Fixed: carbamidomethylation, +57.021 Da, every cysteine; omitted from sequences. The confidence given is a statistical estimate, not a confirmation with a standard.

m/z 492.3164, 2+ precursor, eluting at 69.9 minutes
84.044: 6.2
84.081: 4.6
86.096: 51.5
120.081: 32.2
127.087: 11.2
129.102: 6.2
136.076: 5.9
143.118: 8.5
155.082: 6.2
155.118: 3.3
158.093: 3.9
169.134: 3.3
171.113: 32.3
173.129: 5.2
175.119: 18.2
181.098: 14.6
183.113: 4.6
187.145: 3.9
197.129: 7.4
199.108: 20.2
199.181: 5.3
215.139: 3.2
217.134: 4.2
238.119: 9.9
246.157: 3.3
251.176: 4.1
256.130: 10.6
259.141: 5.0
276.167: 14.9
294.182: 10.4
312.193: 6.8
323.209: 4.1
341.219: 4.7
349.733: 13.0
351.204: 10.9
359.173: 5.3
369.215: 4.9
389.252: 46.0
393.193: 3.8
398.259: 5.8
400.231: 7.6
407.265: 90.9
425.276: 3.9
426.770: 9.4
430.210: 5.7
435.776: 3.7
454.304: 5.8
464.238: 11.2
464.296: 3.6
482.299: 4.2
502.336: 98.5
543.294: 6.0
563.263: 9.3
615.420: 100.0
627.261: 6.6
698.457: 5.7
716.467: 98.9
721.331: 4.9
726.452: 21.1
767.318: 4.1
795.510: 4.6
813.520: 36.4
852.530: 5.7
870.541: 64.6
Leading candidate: LGPTLLLTR
P(correct): 99%
PTMs: none
Calculated monoisotopic mass: 982.6175 Da
Intensity explained: 82%
Backbone bonds with an ion: 8 of 8
Protein: Outer envelope protein 39 (KIW84_057284, A0A9D4X3U8)
Residues: 228-236
Neutral mass: 982.618 Da
Order taken from the database: none
Marked peaks: 86.096 Imm-L/I; 127.087 internal GP-28; 143.118 a2; 155.082 internal GP; 158.093 y1-17; 171.113 b2; 175.119 y1; 181.098 internal PT-18; 187.145 internal TL-28; 197.129 internal TL-18; 199.108 internal PT; 215.139 internal TL; 238.119 internal GPT-18; 256.130 internal GPT; 259.141 y2-17; 276.167 y2; 294.182 internal PTL-18; 312.193 internal PTL; 341.219 a4; 349.733 y6-18^2; 351.204 b4-18; 369.215 b4; 389.252 y3; 398.259 y7-18^2; 407.265 y7^2; 425.276 internal PTLL; 426.770 y8-18^2; 435.776 y8^2; 454.304 a5; 482.299 b5; 502.336 y4; 615.420 y5; 698.457 y6-18; 716.467 y6; 795.510 y7-18; 813.520 y7; 852.530 y8-18; 870.541 y8

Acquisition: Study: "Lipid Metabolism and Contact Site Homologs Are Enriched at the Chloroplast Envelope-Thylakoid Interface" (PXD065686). The sample was taken from Lathyrus oleraceus. The sample: material: chloroplast membrane fraction; extract: sucrose gradient membrane fraction, in-gel tryptic digest. Peptides were produced with trypsin as the protease. These spectra were measured on Orbitrap Eclipse.